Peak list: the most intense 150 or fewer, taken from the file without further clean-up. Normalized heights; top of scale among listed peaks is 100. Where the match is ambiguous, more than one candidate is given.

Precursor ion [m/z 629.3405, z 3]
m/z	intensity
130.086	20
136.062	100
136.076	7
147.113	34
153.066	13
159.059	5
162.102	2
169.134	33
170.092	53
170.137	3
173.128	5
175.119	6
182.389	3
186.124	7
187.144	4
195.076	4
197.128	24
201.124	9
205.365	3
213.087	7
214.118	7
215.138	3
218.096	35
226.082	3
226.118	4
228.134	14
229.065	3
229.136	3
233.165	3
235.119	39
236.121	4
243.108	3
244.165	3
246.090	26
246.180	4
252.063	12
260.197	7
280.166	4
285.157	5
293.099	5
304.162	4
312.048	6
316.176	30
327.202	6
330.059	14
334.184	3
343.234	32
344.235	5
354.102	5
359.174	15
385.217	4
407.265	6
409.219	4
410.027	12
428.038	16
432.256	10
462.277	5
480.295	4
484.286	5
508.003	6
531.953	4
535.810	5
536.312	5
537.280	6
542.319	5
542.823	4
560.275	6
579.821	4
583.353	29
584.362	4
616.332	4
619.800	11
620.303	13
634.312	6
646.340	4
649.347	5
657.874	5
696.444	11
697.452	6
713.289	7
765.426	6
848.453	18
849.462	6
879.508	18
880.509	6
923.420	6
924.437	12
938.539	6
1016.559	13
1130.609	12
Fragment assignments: 147.113 = y1 +K, 246.180 = y2 +V, 343.234 = y3 +P, 480.295 = y4 +H, 879.508 = y8, 1016.559 = y9 +H, 1130.609 = y10 +N, 657.874 = y12++ +AL, 246.090 = b2 +NM, 359.174 = b3 +I, 130.086 = y1-NH3, 649.347 = y12-NH3++, 229.065 = b2-NH3, 218.096 = a2, 285.157 = internal NVA, 327.202 = internal INV, 409.219 = internal HGTL, 344.235 = y3 isotope, 880.509 = y8 isotope
Ranking:
  NMINVALNHGTLQHPVK - very strong
Modified residues: none | Molecular formula: C82H136N26O23S | Calculated monoisotopic mass: 1884.9992 Da | Explained intensity: 26% | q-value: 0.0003 | Precursor neutral mass: 1885.000 Da

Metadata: The specimen is from Klebsiella pneumoniae. Sample conditions: extract: phosphopeptide enrichment. Protease: trypsin. The mass spectrometer was TripleTOF 5600.